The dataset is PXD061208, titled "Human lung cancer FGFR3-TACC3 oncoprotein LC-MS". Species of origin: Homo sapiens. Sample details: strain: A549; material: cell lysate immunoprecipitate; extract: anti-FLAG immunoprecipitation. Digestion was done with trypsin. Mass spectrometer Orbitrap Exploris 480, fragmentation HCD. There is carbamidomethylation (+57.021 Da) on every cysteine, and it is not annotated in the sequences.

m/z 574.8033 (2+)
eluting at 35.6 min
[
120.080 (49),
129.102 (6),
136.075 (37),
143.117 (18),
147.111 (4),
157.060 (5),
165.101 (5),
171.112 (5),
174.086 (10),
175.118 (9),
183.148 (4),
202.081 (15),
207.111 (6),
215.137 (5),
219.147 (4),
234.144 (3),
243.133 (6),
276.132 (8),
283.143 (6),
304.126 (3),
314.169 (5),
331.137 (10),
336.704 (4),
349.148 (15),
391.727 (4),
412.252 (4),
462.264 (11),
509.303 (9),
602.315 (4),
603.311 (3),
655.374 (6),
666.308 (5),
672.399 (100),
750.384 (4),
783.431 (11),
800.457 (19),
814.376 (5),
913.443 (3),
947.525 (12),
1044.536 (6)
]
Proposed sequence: NSFQPISSLR - 0.99
Modifications: none; Formula: C50H81N15O16; Calculated mass: 1147.5986 Da; Error: -5.7 ppm; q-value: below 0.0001; Protein's organism: Homo sapiens
Annotated peaks:
[
120.080 (49) imm. F,
129.102 (6) ?,
136.075 (37) ?,
143.117 (18) ?,
147.111 (4) ?,
157.060 (5) ?,
165.101 (5) ?,
171.112 (5) ?,
174.086 (10) a2,
175.118 (9) y1,
183.148 (4) ?,
202.081 (15) b2,
207.111 (6) ?,
215.137 (5) ?,
219.147 (4) ?,
234.144 (3) ?,
243.133 (6) ?,
276.132 (8) internal FQ,
283.143 (6) ?,
304.126 (3) ?,
314.169 (5) ?,
331.137 (10) b3-H2O,
336.704 (4) y6^2,
349.148 (15) b3,
391.727 (4) y7-H2O^2,
412.252 (4) ?,
462.264 (11) y4,
509.303 (9) ?,
602.315 (4) ?,
603.311 (3) ?,
655.374 (6) y6-NH3,
666.308 (5) ?,
672.399 (100) y6,
750.384 (4) ?,
783.431 (11) y7-NH3,
800.457 (19) y7,
814.376 (5) ?,
913.443 (3) ?,
947.525 (12) y8,
1044.536 (6) ?
]